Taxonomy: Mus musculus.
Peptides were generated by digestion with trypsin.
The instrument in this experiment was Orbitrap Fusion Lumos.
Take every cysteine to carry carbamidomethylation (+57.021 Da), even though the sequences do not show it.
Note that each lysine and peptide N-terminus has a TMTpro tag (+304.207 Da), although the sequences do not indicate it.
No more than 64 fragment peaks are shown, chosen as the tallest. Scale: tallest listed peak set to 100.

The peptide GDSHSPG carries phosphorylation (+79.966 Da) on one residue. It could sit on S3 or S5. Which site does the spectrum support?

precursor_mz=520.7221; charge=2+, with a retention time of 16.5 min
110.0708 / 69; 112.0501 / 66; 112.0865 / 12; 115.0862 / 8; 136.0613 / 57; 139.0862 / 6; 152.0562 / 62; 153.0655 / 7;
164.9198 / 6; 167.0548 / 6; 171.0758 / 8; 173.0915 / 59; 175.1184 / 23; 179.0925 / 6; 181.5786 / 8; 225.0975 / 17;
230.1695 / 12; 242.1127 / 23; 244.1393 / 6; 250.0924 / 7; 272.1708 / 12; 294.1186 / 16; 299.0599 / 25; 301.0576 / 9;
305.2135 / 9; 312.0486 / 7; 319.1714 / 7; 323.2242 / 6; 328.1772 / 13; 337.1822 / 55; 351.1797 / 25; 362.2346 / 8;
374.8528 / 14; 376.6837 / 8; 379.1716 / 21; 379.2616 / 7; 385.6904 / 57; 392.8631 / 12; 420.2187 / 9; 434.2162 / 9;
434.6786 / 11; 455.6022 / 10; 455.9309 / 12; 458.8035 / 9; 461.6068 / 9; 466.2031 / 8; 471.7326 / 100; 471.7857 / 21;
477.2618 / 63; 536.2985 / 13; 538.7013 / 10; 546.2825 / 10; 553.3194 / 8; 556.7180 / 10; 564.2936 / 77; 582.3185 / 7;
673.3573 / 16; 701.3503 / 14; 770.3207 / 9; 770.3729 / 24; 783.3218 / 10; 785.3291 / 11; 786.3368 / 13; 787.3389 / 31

What is seen for b4 2+ at 351.1797, b3 at 564.2936 and b4 at 701.3503 fits S5 and does not fit S3. It is on S5, making the peptide GDSHS[+79.9663]PG.

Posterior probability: 99%
Fragment assignments: y2 (173.0915); b1 (362.2346); b2 (477.2618); b3 (564.2936); b4 (701.3503); b4 2+ (351.1797); b5 2+ (434.6786); y3-H3PO4 (242.1127); y4-H3PO4 (379.1716); y5-H3PO4 (466.2031); b3-H2O (546.2825); b5-H3PO4 (770.3729); b5-H3PO4 2+ (385.6904); b6-H3PO4 2+ (434.2162); a3 (536.2985); a4 (673.3573); p-H3PO4 2+ (471.7326); internal SH (225.0975); H immonium (110.0708); tag ion (305.2135)